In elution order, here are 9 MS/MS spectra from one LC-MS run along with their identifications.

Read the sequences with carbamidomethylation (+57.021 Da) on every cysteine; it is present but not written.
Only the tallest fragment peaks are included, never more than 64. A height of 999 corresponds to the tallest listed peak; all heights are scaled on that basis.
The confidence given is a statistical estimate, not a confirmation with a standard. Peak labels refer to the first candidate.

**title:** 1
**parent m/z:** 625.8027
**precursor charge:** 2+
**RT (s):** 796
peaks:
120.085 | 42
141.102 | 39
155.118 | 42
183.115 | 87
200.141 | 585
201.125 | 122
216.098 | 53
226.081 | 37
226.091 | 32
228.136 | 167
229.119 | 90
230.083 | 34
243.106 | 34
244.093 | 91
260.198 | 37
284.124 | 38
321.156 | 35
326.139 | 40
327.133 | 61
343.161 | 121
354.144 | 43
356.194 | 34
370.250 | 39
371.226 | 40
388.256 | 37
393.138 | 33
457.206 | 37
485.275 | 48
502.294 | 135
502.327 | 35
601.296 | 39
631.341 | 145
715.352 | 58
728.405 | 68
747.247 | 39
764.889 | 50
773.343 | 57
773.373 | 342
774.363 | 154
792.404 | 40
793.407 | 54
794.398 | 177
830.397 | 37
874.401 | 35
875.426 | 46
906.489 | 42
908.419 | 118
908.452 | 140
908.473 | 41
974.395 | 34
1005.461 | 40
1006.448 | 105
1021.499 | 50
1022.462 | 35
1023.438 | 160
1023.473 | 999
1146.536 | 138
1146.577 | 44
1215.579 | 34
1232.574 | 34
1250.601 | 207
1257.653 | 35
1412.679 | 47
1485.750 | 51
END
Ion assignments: {"y2": 260.198, "y3": 388.256, "y4": 502.294, "y5": 631.341, "y6": 794.398, "y7": 908.452, "y8": 1023.473, "b2": 228.136, "b3": 343.161, "b4": 457.206, "y3-NH3": 371.226, "y4-NH3": 485.275, "y8-H2O": 1005.461, "y8-NH3": 1006.448, "b3-NH3": 326.139, "b8-NH3": 974.395, "a2": 200.141, "precursor": 1250.601, "int ID-CO": 201.125, "int EN-CO": 216.098, "int EN-H2O": 226.081, "int ID": 229.119, "int EN": 244.093, "int NQL": 356.194, "int DNY": 393.138}
ID: NIDNYENQLK (very high)

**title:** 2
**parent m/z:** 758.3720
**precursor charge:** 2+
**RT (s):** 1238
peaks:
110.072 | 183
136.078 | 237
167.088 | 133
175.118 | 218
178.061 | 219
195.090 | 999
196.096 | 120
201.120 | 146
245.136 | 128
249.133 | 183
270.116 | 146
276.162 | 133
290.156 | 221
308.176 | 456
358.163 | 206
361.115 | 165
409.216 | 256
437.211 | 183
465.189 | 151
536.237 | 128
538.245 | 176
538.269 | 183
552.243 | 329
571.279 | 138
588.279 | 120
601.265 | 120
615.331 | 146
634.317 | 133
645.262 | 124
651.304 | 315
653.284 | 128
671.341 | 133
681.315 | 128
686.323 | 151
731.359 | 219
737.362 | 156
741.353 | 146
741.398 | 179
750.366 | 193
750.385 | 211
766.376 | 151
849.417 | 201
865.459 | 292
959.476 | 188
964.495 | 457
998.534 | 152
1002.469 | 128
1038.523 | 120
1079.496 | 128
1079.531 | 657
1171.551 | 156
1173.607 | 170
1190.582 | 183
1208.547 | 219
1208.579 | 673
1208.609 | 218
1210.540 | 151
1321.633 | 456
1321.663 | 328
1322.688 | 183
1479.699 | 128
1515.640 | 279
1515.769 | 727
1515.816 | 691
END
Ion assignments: {"y1": 175.118, "y3": 409.216, "y4": 538.269, "y5": 653.284, "y6": 766.376, "y8": 964.495, "y9": 1079.531, "y10": 1208.579, "y11": 1321.663, "b2": 195.090, "b3": 308.176, "b4": 437.211, "b5": 552.243, "b6": 651.304, "b7": 750.385, "y10-H2O": 1190.582, "b3-H2O": 290.156, "int IED": 358.163, "immonium H": 110.072, "immonium Y": 136.078, "b2 iso1": 196.096}
ID: GHIEDVVIDEAYR (very high)

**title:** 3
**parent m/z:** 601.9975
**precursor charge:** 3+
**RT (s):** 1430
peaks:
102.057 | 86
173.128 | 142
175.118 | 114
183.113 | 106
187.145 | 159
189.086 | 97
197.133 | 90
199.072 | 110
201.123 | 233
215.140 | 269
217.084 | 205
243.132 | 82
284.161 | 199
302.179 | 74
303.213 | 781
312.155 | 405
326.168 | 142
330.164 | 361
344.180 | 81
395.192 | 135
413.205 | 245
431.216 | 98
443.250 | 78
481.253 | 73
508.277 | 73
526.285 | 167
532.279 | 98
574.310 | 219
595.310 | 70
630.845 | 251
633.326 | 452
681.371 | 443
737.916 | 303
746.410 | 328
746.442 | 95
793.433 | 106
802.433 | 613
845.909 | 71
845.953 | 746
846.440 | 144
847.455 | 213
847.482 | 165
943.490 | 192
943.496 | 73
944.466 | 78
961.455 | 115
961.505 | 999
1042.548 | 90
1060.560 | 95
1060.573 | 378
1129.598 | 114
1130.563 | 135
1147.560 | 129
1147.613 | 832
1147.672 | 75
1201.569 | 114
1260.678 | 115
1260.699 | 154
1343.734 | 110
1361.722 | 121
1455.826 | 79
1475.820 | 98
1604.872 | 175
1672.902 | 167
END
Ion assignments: {"y1": 175.118, "y2": 303.213, "y4": 532.279, "y5": 633.326, "y6": 746.410, "y7": 847.455, "y8": 961.505, "y8++": 481.253, "y9": 1060.573, "y10": 1147.613, "y10++": 574.310, "y11": 1260.699, "y11++": 630.845, "y12": 1361.722, "y12++": 681.371, "y13++": 737.916, "y14++": 802.433, "y15++": 845.953, "b2": 201.123, "b3": 330.164, "b4": 443.250, "y8-H2O": 943.496, "y8-NH3": 944.466, "y9-H2O": 1042.548, "y10-H2O": 1129.598, "y10-NH3": 1130.563, "y12-H2O": 1343.734, "y14-H2O++": 793.433, "y15-H2O": 1672.902, "b2-H2O": 183.113, "b3-H2O": 312.155, "b5-H2O": 526.285, "a2": 173.128, "int LT-CO": 187.145, "int LT": 215.140, "int EL": 243.132, "int ELT-H2O": 326.168, "int ELT": 344.180}
ID: ISELTLSVNTLTNDKR (very high)

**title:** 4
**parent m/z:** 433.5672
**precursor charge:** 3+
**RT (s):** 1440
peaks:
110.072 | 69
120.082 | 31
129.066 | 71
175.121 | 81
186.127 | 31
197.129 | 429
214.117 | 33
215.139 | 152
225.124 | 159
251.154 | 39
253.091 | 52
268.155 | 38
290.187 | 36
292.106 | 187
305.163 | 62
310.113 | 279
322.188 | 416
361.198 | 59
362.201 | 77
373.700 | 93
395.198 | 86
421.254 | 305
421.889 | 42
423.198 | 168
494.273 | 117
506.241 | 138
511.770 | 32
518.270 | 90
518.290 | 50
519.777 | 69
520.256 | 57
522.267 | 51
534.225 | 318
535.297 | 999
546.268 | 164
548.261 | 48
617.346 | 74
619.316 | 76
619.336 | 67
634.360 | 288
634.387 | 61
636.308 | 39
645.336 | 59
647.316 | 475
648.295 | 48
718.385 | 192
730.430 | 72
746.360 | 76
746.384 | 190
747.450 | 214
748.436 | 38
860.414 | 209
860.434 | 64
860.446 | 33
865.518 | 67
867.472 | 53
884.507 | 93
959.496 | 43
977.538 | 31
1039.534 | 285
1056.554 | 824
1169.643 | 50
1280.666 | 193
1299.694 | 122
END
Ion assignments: {"y1": 175.121, "y2": 322.188, "y3": 421.254, "y4": 535.297, "y4++": 268.155, "y5": 634.360, "y6": 747.450, "y7": 884.507, "y9": 1056.554, "y10": 1169.643, "y2-NH3": 305.163, "y4-NH3": 518.270, "y5-NH3": 617.346, "y6-NH3": 730.430, "y7-NH3": 867.472, "y9-NH3": 1039.534, "y9-H2O++": 519.777, "b2-H2O": 225.124, "b5-H2O": 534.225, "b6-H2O": 647.316, "b7-H2O": 746.384, "b7-H2O++": 373.700, "b8-H2O": 860.434, "b9-H2O": 959.496, "a2": 215.139, "int VN": 214.117, "int DH": 253.091, "int GDH": 310.113, "int IGDH": 423.198, "immonium H": 110.072, "immonium F": 120.082}
ID: EIGDHLVNVFR (very high)

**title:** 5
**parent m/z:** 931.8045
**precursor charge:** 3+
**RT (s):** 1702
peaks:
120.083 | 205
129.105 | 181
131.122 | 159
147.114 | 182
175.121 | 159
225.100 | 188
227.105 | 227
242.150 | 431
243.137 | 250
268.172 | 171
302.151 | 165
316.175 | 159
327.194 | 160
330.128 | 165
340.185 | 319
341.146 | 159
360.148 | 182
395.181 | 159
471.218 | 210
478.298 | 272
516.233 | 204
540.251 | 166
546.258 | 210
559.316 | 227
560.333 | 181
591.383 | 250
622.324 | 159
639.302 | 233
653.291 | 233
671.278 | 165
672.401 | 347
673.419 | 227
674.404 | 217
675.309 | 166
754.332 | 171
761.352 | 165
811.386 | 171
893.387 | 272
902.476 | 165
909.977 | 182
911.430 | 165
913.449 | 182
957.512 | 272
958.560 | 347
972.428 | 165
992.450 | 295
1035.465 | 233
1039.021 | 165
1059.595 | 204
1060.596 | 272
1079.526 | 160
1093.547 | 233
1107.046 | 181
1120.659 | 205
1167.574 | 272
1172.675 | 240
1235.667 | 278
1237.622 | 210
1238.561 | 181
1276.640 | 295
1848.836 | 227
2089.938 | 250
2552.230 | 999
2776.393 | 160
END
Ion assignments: {"y1": 147.114, "y4": 478.298, "y5": 591.383, "y12": 1235.667, "y21++": 1107.046, "y24": 2552.230, "y24++": 1276.640, "b2": 242.150, "b9": 1035.465, "b20": 2089.938, "y9-H2O": 958.560, "int DDV": 330.128, "int PEL": 340.185, "int GSTN": 360.148, "immonium F": 120.083}
ID: LQPELHSDDVVTSHDGSTNGLIAFIK (high)

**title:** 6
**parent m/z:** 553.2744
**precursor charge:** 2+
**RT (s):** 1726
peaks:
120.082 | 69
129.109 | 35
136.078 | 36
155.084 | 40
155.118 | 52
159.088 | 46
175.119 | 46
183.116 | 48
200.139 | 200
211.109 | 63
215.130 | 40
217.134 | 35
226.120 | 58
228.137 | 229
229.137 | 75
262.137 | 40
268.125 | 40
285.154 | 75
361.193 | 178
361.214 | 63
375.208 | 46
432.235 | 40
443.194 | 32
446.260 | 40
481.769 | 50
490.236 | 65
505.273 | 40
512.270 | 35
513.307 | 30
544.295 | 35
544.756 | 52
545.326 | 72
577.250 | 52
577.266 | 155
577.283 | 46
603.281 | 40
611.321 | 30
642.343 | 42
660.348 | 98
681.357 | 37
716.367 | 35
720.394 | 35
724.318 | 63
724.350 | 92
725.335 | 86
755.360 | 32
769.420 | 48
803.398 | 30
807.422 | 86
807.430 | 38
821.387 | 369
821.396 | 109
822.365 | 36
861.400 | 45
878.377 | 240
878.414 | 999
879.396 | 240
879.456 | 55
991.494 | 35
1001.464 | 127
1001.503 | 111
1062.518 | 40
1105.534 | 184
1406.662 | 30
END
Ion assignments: {"y1": 175.119, "y2": 361.193, "y3": 490.236, "y4": 577.266, "y5": 724.350, "y6": 821.396, "y7": 878.414, "y8": 991.494, "b2": 228.137, "b3": 285.154, "y6-H2O": 803.398, "y7-NH3": 861.400, "b2-NH3": 211.109, "b3-NH3": 268.125, "a2": 200.139, "precursor-NH3++": 544.756, "precursor": 1105.534, "immonium F": 120.082}
ID: NLGPFSEWR (very high)

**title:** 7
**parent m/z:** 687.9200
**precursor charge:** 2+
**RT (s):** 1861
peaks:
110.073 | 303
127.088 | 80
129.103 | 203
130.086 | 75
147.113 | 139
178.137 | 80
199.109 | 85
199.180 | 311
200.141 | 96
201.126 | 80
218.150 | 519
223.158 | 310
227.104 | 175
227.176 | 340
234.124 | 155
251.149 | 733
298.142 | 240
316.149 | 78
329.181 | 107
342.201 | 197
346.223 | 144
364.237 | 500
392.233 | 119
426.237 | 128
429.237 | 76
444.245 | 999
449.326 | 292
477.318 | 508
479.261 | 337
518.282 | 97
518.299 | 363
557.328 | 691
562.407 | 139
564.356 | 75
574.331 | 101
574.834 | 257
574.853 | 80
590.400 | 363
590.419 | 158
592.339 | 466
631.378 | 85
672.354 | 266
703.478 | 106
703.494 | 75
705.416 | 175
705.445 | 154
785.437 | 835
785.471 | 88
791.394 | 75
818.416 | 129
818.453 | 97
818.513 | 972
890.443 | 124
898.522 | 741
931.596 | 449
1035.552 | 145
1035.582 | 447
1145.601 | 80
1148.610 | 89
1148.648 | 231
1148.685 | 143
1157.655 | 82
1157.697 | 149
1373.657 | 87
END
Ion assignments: {"y1": 147.113, "y2": 218.150, "y4": 444.245, "y5": 557.328, "y6": 672.354, "y7": 785.437, "y8": 898.522, "y9": 1035.582, "y9++": 518.299, "y10++": 574.834, "y11++": 631.378, "b2": 227.176, "b4": 477.318, "b5": 590.400, "b6": 703.494, "b7": 818.513, "b8": 931.596, "b10": 1157.697, "y1-H2O": 129.103, "y1-NH3": 130.086, "y2-H2O": 200.141, "y2-NH3": 201.126, "y3-H2O": 329.181, "y4-H2O": 426.237, "a2": 199.180, "a4": 449.326, "a5": 562.407, "int PE-CO": 199.109, "int PE": 227.104, "int LH": 251.149, "int LLD": 342.201, "int ILH": 364.237, "int HLLD": 479.261, "immonium H": 110.073}
ID: IILHLLDIPEAK (very high)

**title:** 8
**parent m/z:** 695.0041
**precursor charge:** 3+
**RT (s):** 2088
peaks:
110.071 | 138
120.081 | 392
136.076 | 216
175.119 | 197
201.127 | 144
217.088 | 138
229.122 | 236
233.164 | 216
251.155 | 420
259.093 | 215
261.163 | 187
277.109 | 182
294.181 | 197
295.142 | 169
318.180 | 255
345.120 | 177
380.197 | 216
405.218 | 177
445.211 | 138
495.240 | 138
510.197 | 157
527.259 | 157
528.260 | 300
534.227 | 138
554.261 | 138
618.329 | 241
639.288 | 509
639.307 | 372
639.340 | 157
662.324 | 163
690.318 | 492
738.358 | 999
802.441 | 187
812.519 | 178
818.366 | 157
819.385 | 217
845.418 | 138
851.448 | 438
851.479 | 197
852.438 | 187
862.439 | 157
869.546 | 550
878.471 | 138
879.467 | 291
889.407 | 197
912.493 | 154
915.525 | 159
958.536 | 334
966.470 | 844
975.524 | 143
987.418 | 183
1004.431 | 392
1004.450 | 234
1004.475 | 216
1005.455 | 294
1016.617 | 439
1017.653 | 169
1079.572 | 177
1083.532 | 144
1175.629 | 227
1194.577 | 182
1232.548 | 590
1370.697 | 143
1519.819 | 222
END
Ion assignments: {"y2": 294.181, "y5": 639.307, "y6": 738.358, "y7": 851.448, "y8": 966.470, "y9": 1079.572, "y10": 1194.577, "b2": 251.155, "b3": 380.197, "b4": 527.259, "b5": 690.318, "b7": 889.407, "b7++": 445.211, "b8": 1004.450, "b10": 1232.548, "y3-H2O": 405.218, "b8-NH3": 987.418, "a5": 662.324, "int EE": 259.093, "immonium H": 110.071, "immonium F": 120.081, "immonium Y": 136.076, "b8 iso1": 1005.455}
ID: LHEFYQADIDLVSEEFK (very high)

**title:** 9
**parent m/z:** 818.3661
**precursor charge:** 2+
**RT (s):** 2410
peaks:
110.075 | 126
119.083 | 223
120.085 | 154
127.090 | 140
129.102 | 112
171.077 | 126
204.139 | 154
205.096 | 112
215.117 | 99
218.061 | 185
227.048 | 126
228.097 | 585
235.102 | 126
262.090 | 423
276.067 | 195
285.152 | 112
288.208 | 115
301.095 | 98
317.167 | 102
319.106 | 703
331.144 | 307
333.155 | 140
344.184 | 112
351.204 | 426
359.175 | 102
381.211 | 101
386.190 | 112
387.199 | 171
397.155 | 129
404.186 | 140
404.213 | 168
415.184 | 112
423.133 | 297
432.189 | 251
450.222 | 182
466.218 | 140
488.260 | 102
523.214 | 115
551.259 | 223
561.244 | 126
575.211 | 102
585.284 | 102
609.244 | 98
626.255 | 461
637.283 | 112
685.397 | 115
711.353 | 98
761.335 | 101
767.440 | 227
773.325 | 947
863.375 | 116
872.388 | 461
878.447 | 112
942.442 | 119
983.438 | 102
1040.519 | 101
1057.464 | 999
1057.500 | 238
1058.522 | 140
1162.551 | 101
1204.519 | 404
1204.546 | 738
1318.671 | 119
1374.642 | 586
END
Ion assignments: {"y3": 351.204, "y5": 626.255, "y6": 773.325, "y7": 872.388, "y9": 1057.464, "y10": 1204.546, "y12": 1374.642, "b2": 262.090, "b3": 319.106, "b4": 432.189, "y1-H2O": 129.102, "y5-NH3": 609.244, "y8-NH3": 983.438, "b3-H2O": 301.095, "b5-H2O": 561.244, "int FG": 205.096, "int GQV": 285.152, "int CGL": 331.144, "int FGQ": 333.155, "int FCD": 423.133}
ID: TCGLFGQVFCDFGK (very high)

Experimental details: Taxonomy: Taenia hydatigena. Protease for the digest: trypsin. The spectra were recorded on TripleTOF 5600.